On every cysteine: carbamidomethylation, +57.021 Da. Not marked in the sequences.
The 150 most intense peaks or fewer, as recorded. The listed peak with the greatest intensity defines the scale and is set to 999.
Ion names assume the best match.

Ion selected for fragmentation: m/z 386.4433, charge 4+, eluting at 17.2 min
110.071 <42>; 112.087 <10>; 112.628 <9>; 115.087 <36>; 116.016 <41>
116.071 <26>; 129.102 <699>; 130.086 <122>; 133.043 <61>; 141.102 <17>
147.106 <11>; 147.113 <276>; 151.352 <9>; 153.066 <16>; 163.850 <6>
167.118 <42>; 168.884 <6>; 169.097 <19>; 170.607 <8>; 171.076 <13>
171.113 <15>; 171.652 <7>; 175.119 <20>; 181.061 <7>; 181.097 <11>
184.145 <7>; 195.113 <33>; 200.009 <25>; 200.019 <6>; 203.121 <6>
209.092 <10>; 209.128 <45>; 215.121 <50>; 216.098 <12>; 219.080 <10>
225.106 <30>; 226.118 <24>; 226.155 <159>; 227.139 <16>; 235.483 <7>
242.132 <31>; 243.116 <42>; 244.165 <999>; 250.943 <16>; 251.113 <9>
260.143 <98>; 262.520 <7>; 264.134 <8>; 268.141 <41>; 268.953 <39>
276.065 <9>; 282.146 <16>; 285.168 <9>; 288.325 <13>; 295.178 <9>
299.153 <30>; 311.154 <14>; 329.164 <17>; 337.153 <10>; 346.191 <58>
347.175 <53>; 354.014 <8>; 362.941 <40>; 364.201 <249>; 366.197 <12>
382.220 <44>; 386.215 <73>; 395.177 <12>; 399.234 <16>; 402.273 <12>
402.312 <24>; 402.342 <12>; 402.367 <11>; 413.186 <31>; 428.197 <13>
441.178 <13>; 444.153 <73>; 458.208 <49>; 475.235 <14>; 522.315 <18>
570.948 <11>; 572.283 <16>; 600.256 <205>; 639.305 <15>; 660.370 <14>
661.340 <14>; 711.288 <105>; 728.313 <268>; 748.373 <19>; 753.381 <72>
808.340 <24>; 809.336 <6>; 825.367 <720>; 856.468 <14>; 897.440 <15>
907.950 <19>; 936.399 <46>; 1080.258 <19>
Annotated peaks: 112.087 -> Imm-R-NH3, 129.102 -> y1-H2O, 130.086 -> y1-NH3, 133.043 -> Imm-C(cam), 147.113 -> y1, 226.155 -> y2-H2O, 227.139 -> y2-NH3, 242.132 -> b2-H2O, 243.116 -> b2-NH3, 244.165 -> y2, 251.113 -> y4-H2O^2, 260.143 -> b2, 329.164 -> b3-H2O, 347.175 -> b3, 382.220 -> int. PQR, 444.153 -> int. PACD, 458.208 -> b4-NH3, 475.235 -> b4, 572.283 -> b5
Possible identities:
- KMSQPQRPACDPK: high
Precursor mass error: -0.1 ppm | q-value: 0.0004 | Measured neutral mass: 1541.744 Da | Order taken from the database: K1-M2, Q6-D11

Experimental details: Origin (species): Schistosoma mansoni. Recorded for this sample: material: esophageal fragment; time: adult, 45 days after mouse infection. Protein digestion was performed with trypsin.